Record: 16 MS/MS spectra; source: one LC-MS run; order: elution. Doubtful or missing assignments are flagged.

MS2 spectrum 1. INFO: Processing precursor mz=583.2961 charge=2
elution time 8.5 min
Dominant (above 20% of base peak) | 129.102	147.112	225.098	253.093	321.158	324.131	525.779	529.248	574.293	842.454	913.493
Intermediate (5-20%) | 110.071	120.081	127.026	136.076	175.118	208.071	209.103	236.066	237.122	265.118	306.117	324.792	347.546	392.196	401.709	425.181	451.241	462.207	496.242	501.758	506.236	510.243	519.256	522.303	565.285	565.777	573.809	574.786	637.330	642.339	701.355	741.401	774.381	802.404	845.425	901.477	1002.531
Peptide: DHATVLHAC[+71.0371]K (90%)
Organism: Cellulophaga lytica
Identified fragments:
imm. H	110.071
y1-H2O	129.102
y1	147.112
int. HA	209.103
a2	225.098
b2	253.093
b3-H2O	306.117
y2	321.158
b3	324.131
y3	392.196
b4	425.181
b5-H2O	506.236
b9^2+	510.243
y9^2+	525.779
y4	529.248
parent-H2O^2+	574.293
parent-NH3^2+	574.786
b6	637.330
y5	642.339
y6	741.401
b7	774.381
y7	842.454
b8	845.425
y8	913.493

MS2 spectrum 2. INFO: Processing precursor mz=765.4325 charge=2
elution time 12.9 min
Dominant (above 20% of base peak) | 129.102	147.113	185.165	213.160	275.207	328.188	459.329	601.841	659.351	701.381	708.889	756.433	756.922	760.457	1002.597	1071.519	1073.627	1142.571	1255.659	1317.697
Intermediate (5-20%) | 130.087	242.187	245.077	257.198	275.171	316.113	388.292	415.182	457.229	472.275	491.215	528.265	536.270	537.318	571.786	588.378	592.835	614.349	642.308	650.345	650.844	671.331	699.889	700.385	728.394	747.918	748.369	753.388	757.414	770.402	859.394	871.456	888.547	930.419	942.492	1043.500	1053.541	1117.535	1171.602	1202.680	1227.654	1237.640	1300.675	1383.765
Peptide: DLVEAGGKIKEGVSK (90%)
Mass error: +2.9 ppm; Organism: Pseudosulfitobacter pseudonitzschiae
Identified fragments:
y1-H2O	129.102
y1-NH3	130.087
y1	147.113
b3	328.188
b4	457.229
b5	528.265
y11^2+	537.318
y12-H2O^2+	592.835
y12^2+	601.841
b7	642.308
b8-NH3	753.388
parent-H2O^2+	756.433
parent-NH3^2+	756.922
y7	760.457
b8	770.402
y8	888.547
y10	1002.597
y11	1073.627
y12	1202.680
b14	1383.765

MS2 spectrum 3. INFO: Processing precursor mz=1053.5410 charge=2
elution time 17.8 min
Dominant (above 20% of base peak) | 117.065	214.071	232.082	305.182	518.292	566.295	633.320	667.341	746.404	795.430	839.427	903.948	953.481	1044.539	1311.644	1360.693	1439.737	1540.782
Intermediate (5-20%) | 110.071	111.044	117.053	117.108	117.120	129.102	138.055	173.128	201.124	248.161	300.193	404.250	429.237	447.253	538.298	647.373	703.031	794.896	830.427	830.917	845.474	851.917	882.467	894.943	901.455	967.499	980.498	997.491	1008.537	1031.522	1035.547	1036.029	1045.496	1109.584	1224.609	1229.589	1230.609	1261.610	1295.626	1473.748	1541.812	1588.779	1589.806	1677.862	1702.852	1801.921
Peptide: TVVEHTKSDTYVIDNVGTK (99%)
Mass error: +1.6 ppm; Organism: Cellulophaga lytica
Identified fragments:
imm. H	110.071
y1-H2O	129.102
a2	173.128
b2	201.124
y2	248.161
b3	300.193
y3	305.182
y4	404.250
b4	429.237
y5	518.292
a5	538.298
b5	566.295
y6	633.320
b6	667.341
y7	746.404
b14^2+	794.896
b7	795.430
y15-H2O^2+	830.427
y15-NH3^2+	830.917
y15^2+	839.427
y8	845.474
b15^2+	851.917
b8	882.467
y16-H2O^2+	894.943
b16^2+	901.455
y16^2+	903.948
y17^2+	953.481
b18^2+	980.498
b9	997.491
y9	1008.537
parent-H2O^2+	1044.539
y10	1109.584
y11	1224.609
b11	1261.610
y12	1311.644
y13	1439.737
b13	1473.748
y14	1540.782
b14	1588.779
y15	1677.862

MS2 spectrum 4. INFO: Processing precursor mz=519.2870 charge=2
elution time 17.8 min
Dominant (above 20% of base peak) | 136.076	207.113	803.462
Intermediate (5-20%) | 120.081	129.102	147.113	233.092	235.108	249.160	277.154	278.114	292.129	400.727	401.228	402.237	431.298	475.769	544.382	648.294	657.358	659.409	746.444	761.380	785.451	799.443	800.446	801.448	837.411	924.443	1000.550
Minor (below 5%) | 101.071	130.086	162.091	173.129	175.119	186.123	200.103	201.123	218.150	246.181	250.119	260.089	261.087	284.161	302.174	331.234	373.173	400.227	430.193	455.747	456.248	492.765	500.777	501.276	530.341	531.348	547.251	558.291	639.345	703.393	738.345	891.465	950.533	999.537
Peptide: SFGSDLGKVK (99%)
Mass error: +4.0 ppm; Organism: Cellulophaga lytica
Identified fragments:
imm. F	120.081
y1-H2O	129.102
y1-NH3	130.086
y1	147.113
int. GK	186.123
a2	207.113
b2	235.108
y2	246.181
int. GSD	260.089
b3	292.129
int. GSDL	373.173
y8^2+	402.237
y4	431.298
y9^2+	475.769
y5	544.382
y6	659.409
y7	746.444
y8-H2O	785.451
y8	803.462
b9	891.465
y9	950.533
Further peaks fit a co-eluting peptide: IYLTENER (2+), giving y1 175.119, b2 277.154, y4 547.251, y5 648.294, y6 761.380, y7 924.443

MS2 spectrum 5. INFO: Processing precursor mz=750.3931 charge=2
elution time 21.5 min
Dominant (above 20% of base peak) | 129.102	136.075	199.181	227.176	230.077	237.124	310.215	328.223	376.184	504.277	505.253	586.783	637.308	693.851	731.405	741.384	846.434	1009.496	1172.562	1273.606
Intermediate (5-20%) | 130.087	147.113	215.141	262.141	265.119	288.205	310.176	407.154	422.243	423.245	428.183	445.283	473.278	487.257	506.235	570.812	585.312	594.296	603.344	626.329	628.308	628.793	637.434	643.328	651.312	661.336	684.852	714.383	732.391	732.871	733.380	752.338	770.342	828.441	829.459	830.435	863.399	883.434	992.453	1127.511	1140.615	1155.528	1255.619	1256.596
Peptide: LLTYYDQVKNDK (99%)
Mass error: +3.3 ppm; Organism: Cellulophaga lytica
Identified fragments:
y1-H2O	129.102
y1-NH3	130.087
imm. Y	136.075
y1	147.113
a2	199.181
int. LT	215.141
b2	227.176
int. ND	230.077
int. TY-CO	237.124
y2	262.141
int. TY	265.119
b3-H2O	310.215
b3	328.223
y3	376.184
int. YDQ	407.154
int. TYY	428.183
b4-H2O	473.278
y4-NH3	487.257
y4	504.277
y8^2+	505.253
y9^2+	586.783
y5	603.344
y10-H2O^2+	628.308
y10-NH3^2+	628.793
y10^2+	637.308
y11^2+	693.851
y6-NH3	714.383
y6	731.405
parent-H2O^2+	741.384
y7	846.434
y8	1009.496
y9-NH3	1155.528
y9	1172.562
y10	1273.606

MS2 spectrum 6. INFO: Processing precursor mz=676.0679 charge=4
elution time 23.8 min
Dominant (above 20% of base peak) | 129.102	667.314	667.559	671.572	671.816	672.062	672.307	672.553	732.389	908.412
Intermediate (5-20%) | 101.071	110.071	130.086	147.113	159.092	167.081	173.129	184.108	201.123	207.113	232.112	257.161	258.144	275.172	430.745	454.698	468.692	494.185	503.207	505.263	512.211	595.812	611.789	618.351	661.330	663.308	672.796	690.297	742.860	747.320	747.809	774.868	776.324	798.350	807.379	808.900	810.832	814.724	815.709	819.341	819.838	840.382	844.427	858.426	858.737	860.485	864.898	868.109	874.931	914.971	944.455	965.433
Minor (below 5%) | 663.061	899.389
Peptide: QMGGHFGTHSLNEDGSWKNLTEQK (90%)
Mass error: +2.7 ppm; Organism: Cellulophaga lytica
Identified fragments:
a1	101.071
imm. H	110.071
y1-H2O	129.102
y1-NH3	130.086
y1	147.113
imm. W	159.092
int. SL-CO	173.129
int. SL	201.123
a2	232.112
y2-H2O	257.161
y2-NH3	258.144
y2	275.172
y7^2+	430.745
b9-NH3^2+	468.692
b5-NH3	494.185
y4	505.263
b10-NH3^2+	512.211
y10^2+	595.812
y5	618.351
parent-NH3^4+	671.816
parent-NH3^4+ 13C	672.062
parent-NH3^4+ 13C2	672.307
parent-NH3^4+ 13C3	672.553
b13-NH3^2+	690.297
y6	732.389
b14-H2O^2+	747.320
b14-NH3^2+	747.809
y13^2+	774.868
b15-NH3^2+	776.324
y22^3+	814.724
b16-H2O^2+	819.341
b16-NH3^2+	819.838
y7	860.485
y15^2+	874.931

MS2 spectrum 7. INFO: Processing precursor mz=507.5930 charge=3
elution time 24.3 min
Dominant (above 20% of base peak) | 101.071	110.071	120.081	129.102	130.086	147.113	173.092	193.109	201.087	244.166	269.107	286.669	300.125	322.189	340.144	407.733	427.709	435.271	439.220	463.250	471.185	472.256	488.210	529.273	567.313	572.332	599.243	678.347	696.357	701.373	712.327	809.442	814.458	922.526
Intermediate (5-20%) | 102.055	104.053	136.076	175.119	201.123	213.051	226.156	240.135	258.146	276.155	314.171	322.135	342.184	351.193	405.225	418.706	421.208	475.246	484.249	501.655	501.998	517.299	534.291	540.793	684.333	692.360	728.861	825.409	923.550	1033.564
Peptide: HMAMQLIEKYEK (99%)
Mass error: +2.9 ppm; Organism: Cellulophaga lytica
Identified fragments:
imm. Q	101.071
imm. E	102.055
imm. M	104.053
imm. H	110.071
y1-H2O	129.102
y1-NH3	130.086
imm. Y	136.076
y1	147.113
y2-H2O	258.146
b2	269.107
y2	276.155
b5^2+	300.125
b3-H2O	322.135
b3	340.144
y6^2+	405.225
y3-H2O	421.208
y3	439.220
b4	471.185
int. IEKY	534.291
y4	567.313
b5	599.243
y5-H2O	678.347
a6	684.333
y11^2+	692.360
y5	696.357
b6	712.327
y6	809.442
b7	825.409
y7	922.526
y8-NH3	1033.564

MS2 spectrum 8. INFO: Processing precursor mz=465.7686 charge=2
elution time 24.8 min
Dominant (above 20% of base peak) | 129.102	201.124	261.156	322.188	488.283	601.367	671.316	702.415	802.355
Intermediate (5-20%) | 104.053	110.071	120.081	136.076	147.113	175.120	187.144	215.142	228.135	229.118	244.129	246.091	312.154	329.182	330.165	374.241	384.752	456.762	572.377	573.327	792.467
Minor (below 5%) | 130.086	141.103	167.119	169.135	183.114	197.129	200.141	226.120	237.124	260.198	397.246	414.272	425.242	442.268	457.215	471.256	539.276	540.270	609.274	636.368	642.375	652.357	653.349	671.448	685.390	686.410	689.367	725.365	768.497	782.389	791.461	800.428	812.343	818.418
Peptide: DLTININK (99%)
Mass error: +4.8 ppm; Organism: Cellulophaga lytica
Identified fragments:
y1-H2O	129.102
y1-NH3	130.086
y1	147.113
int. IN-CO	200.141
a2	201.124
int. IN	228.135
b2	229.118
y2-NH3	244.129
y2	261.156
b3-H2O	312.154
int. TIN	329.182
b3	330.165
y3	374.241
b4-H2O	425.242
int. LTIN	442.268
parent-H2O^2+	456.762
y4-NH3	471.256
y4	488.283
b5-NH3	540.270
y5	601.367
b6-NH3	653.349
y6-NH3	685.390
y6	702.415

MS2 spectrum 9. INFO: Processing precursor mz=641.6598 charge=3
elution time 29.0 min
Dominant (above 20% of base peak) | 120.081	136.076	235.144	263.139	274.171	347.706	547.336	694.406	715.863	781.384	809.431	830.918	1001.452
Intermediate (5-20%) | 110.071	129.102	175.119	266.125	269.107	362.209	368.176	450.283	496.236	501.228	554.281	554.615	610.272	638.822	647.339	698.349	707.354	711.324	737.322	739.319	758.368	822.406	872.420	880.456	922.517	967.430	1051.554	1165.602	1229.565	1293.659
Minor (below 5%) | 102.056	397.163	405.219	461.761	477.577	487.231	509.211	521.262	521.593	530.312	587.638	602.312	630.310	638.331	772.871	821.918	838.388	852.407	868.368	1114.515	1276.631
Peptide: YVVMHQNEIDFPFKR (99%)
Mass error: +3.5 ppm; Organism: Cellulophaga lytica
Identified fragments:
imm. E	102.056
imm. H	110.071
imm. F	120.081
imm. Y	136.076
y1	175.119
a2	235.144
b2	263.139
int. HQ	266.125
int. MH	269.107
y4^2+	274.171
y5^2+	347.706
b3	362.209
int. VMH	368.176
int. MHQ	397.163
y6^2+	405.219
y3	450.283
y7^2+	461.761
int. VMHQ	496.236
b8^2+	501.228
int. HQNE	509.211
y12^3+	521.262
y12^3+ 13C	521.593
y4-NH3	530.312
y4	547.336
y13^3+	554.281
y13^3+ 13C	554.615
a5	602.312
b5	630.310
y10-H2O^2+	638.331
y10-NH3^2+	638.822
y10^2+	647.339
y5	694.406
y11-NH3^2+	707.354
y11^2+	715.863
b6	758.368
y12-NH3^2+	772.871
y12^2+	781.384
y6	809.431
y13-H2O^2+	821.918
y13-NH3^2+	822.406
y13^2+	830.918
y14^2+	880.456
y7	922.517
b8	1001.452
y8	1051.554
y9	1165.602
b10	1229.565
y10-NH3	1276.631
y10	1293.659

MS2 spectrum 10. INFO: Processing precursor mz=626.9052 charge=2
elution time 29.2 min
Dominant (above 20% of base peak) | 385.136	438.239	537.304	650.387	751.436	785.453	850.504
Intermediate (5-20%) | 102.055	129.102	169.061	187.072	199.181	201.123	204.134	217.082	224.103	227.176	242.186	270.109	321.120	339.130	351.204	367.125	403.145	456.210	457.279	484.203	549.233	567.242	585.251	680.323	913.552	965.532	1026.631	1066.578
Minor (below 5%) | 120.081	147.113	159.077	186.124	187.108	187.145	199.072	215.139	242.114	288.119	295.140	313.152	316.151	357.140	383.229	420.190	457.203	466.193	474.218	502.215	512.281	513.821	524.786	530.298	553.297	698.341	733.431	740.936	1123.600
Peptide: LILKPEGLLTR (90%)
Mass error: +3.5 ppm; Organism: Cellulophaga lytica
Identified fragments:
imm. E	102.055
a2	199.181
b2	227.176
y8^2+	457.279
y9^2+	513.821
y7	785.453
y8	913.552
y9	1026.631
Further peaks fit a co-eluting peptide: EGTDVTIVSFGK (2+), giving y1 147.113, b2 187.072, y2 204.134, b3 288.119, y3 351.204, b4 403.145, y4 438.239, b5 502.215, y5 537.304, y6 650.387, y7 751.436, y8 850.504, y9 965.532, y10 1066.578, y11 1123.600

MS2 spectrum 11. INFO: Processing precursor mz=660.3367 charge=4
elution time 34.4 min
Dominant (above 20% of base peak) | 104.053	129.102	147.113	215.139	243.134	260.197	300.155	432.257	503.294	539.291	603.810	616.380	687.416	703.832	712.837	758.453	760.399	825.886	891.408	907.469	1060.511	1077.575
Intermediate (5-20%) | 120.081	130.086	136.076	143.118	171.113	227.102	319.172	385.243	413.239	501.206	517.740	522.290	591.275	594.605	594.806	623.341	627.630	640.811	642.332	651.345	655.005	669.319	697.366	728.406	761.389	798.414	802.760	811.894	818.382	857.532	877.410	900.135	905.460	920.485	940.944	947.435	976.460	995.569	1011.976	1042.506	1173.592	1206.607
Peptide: RADGNPNTHAFVGSPEMVAAIAISGR (99%)
Mass error: +3.6 ppm; Organism: Cellulophaga lytica
Identified fragments:
imm. M	104.053
imm. F	120.081
int. VA-CO	143.118
int. VA	171.113
int. PE	227.102
y3	319.172
int. IAIS	385.243
y4	432.257
y5	503.294
b10^2+	517.740
b11^2+	591.275
b17^3+	594.605
y6	616.380
b18^3+	627.630
b12^2+	640.811
y13^2+	651.345
b13^2+	669.319
y7	687.416
b14-H2O^2+	703.832
b14^2+	712.837
y8	758.453
b16^2+	825.886
b17^2+	891.408
b18^2+	940.944
b19^2+	976.460
b20^2+	1011.976

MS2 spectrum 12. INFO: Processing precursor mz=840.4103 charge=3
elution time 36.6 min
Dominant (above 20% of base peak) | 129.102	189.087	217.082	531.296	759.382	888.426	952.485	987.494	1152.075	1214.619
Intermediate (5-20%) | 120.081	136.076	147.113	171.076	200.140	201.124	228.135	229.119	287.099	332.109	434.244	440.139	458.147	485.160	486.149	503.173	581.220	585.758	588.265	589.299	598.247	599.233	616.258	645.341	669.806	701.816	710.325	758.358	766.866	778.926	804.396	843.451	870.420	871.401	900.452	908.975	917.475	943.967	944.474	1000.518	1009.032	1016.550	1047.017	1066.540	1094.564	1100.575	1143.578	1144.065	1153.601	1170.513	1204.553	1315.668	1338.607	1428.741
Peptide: SEDGNLSMEKLTNLVENNPC[+71.0371]IK (90%)
Organism: Cellulophaga lytica
Identified fragments:
y1-H2O	129.102
y1	147.113
a2	189.087
int. NL-CO	200.140
int. LS	201.124
b2	217.082
int. NL	228.135
int. VE	229.119
int. DGN	287.099
b3	332.109
y3	434.244
b5-H2O	485.160
b5-NH3	486.149
b5	503.173
y4	531.296
a6	588.265
b6-H2O	598.247
b6-NH3	599.233
b6	616.258
y5	645.341
b13-NH3^2+	701.816
b13^2+	710.325
b14-NH3^2+	758.358
y6	759.382
b14^2+	766.866
y13^2+	778.926
y14^2+	843.451
y7-H2O	870.420
y7-NH3	871.401
y7	888.426
y15-NH3^2+	900.452
y15^2+	908.975
y16-NH3^2+	943.967
y16-NH3^2+ 13C	944.474
y16^2+	952.485
y8	987.494
y17-NH3^2+	1000.518
y17^2+	1009.032
y19^2+	1094.564
y9	1100.575
y20^2+	1152.075
b11	1204.553
y10	1214.619
y11	1315.668
y12	1428.741

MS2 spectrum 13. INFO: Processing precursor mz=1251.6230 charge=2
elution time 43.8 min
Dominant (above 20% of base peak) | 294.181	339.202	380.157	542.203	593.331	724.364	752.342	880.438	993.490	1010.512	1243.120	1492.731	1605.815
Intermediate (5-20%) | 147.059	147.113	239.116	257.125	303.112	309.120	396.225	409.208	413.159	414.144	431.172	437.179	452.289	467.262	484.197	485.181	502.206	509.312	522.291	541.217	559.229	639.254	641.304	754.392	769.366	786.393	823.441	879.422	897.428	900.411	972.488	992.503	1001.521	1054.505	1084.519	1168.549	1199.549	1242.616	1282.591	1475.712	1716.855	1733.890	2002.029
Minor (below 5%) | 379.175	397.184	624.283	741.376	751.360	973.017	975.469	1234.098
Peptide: QQC[+71.0371]AGPLQLPLNNC[+71.0371]GVMALDFK (90%)
Organism: Cellulophaga lytica
Identified fragments:
y1	147.113
b2-H2O	239.116
b2	257.125
y2	294.181
int. QC[+71.0371]	303.112
int. PLQ	339.202
int. GPLQ	396.225
y3	409.208
b3-H2O	413.159
b3-NH3	414.144
b3	431.172
int. PLQL	452.289
b4-H2O	484.197
b4-NH3	485.181
b4	502.206
y4	522.291
b5-H2O	541.217
b5-NH3	542.203
b5	559.229
y5	593.331
b6-NH3	639.254
y6	724.364
a7	741.376
b7-H2O	751.360
b7-NH3	752.342
b7	769.366
y7	823.441
b8-H2O	879.422
b8	897.428
b9-H2O	992.503
b9-NH3	993.490
b9	1010.512
y9	1054.505
y10	1168.549
parent-H2O^2+	1242.616
parent-NH3^2+	1243.120
y11	1282.591
y13-NH3	1475.712
y13	1492.731
y14	1605.815
y15-NH3	1716.855
y15	1733.890

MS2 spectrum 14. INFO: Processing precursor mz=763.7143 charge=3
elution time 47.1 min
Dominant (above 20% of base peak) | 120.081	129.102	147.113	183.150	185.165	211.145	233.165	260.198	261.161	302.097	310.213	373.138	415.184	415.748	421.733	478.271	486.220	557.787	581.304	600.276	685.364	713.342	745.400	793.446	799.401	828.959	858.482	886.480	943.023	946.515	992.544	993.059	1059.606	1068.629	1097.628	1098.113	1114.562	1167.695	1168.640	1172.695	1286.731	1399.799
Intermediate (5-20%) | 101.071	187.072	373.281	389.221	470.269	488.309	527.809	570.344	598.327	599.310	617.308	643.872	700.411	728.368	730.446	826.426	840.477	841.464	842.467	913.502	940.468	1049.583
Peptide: MLNNMVILMDPAFNPDGIQR (60%)
Identified fragments:
imm. Q	101.071
imm. F	120.081
y10^2+	557.787
y6	685.364
y13-H2O^2+	728.368
y7	799.401
y10	1114.562
Further peaks fit a co-eluting peptide: FLQNNKIPLVIDADALNIISENKDLLK (4+), giving y1 147.113, y2 260.198, b2 261.161, y3 373.281, b3 389.221, y4 488.309, b5 617.308, y6 730.446, b6 745.400, b7 858.482, y8 946.515, y9 1059.606, b10 1167.695, y10 1172.695, y11 1286.731

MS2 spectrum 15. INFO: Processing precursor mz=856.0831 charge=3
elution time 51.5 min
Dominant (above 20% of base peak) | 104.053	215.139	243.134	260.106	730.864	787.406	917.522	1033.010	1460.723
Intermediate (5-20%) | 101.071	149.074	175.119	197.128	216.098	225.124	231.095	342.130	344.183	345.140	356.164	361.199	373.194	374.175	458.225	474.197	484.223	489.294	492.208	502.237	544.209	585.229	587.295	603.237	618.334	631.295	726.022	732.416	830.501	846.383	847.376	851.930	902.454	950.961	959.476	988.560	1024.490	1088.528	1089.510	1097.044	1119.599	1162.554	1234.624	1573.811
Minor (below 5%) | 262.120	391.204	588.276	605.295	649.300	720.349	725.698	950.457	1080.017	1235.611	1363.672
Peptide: ELMQFNTEIPEDMASVIEKWR (99%)
Mass error: +1.2 ppm; Organism: Cellulophaga lytica
Identified fragments:
imm. Q	101.071
imm. M	104.053
y1	175.119
a2	215.139
int. NT	216.098
b2-H2O	225.124
b2	243.134
int. MQ	260.106
int. FN	262.120
int. PED	342.130
int. TEI	344.183
int. NTE	345.140
b3-H2O	356.164
y2	361.199
int. LMQ	373.194
b3	374.175
int. NTEI	458.225
b4-H2O	484.223
y3	489.294
int. FNTE	492.208
b4	502.237
int. PEDMA	544.209
y4	618.334
b5-H2O	631.295
b5	649.300
y12^2+	730.864
y13^2+	787.406
b7-H2O	846.383
b7-NH3	847.376
y14^2+	851.930
y15^2+	902.454
y7	917.522
y16-NH3^2+	950.961
y16^2+	959.476
y8	988.560
y17-NH3^2+	1024.490
y17^2+	1033.010
y18^2+	1097.044
y9	1119.599
y19^2+	1162.554
y10	1234.624
y11	1363.672
y12	1460.723
y13	1573.811

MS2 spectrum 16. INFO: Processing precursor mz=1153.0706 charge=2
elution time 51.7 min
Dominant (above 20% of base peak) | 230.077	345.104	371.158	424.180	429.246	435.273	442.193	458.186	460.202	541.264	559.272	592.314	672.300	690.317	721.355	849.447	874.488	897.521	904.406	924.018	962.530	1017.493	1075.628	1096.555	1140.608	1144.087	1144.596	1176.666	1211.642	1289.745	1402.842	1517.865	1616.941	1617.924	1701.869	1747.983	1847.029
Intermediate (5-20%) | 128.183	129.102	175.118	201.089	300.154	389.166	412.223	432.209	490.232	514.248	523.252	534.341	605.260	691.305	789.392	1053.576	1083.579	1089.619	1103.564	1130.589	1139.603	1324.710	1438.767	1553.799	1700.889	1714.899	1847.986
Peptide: NDDLFFDNLAGGETYVVFIR (90%)
Mass error: +8.8 ppm; Organism: Cellulophaga lytica
Identified fragments:
y1	175.118
b2	230.077
b3	345.104
y3	435.273
b4	458.186
int. FDNL	490.232
int. DLFF	523.252
y4	534.341
b5	605.260
y7	897.521
y9	1083.579
y10	1140.608
y11	1211.642
y12	1324.710
y13	1438.767
y14	1553.799
y15	1700.889
Further peaks fit a co-eluting peptide: AESTAVMVDIITILKEYPNAK (2+), giving b2 201.089, b4 389.166, y4 429.246, b5 460.202, b6 559.272, y5 592.314, b7 690.317, y6 721.355, y7 849.447, b9 904.406, y8 962.530, b10 1017.493, y10 1176.666, y11 1289.745, y13 1517.865, y16 1847.029

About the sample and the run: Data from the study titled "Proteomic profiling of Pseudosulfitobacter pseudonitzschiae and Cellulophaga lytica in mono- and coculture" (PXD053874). The study's record names Cellulophaga lytica and Pseudosulfitobacter pseudonitzschiae. Experimental condition: material: cells from agar colonies; medium: RMAR agar (1.2% agar). Protease for the digest: trypsin. Setup: Orbitrap Exploris 480, HCD.